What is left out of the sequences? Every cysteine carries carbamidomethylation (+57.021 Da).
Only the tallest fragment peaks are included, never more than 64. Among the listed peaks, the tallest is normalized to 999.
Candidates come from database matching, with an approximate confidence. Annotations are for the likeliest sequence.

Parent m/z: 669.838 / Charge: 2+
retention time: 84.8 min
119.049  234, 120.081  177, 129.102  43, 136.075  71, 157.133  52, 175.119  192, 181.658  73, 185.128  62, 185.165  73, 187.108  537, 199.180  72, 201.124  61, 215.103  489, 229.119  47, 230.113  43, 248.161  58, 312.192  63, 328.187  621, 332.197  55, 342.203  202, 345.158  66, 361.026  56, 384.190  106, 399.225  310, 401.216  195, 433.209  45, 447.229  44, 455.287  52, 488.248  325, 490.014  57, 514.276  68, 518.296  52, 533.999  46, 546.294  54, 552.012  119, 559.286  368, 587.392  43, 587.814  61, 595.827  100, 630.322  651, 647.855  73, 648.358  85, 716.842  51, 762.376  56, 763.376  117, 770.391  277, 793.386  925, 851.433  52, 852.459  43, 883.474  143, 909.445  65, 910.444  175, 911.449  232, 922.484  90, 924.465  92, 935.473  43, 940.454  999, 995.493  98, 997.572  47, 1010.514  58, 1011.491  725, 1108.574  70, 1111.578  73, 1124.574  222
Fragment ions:
- 175.119: y1 +R
- 401.216: y3 +PE
- 488.248: y4 +S
- 559.286: y5 +A
- 630.322: y6 +A
- 793.386: y7 +Y
- 940.454: y8 +F
- 1011.491: y9 +A
- 1124.574: y10 +L
- 215.103: b2 +DV
- 328.187: b3 +L
- 399.225: b4 +A
- 546.294: b5 +F
- 851.433: b8 +YAA
- 384.190: y3-NH3
- 762.376: b7-H2O
- 187.108: a2
- 518.296: a5
- 157.133: LA-CO internal
- 185.128: LA internal
- 230.113: AAS internal
- 332.197: LAF internal
- 120.081: immonium F
- 136.075: immonium Y
Rank 1: DVLAFYAASPER
ID confidence: confident
Modifications: none | Molecular formula: C61H91N15O19 | Matched intensity: 68% | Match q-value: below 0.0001 | From protein: Putative succinate-semialdehyde dehydrogenase [NADP(+)] 2 (aldC, O33340) | Measured neutral mass: 1337.661 Da | Order not fixed by the main ion series: D1-V2, P10-E11
Another precursor seems to contribute: ILDLLGQAPNQR (2+), giving b3 342.203, b4 455.287, y4 514.276, y7 770.391, y8 883.474

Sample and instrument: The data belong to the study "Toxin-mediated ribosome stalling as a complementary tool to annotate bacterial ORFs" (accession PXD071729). Sample: Mycobacterium tuberculosis H37Rv. The digest was prepared with trypsin. The measurements were made on Orbitrap Eclipse.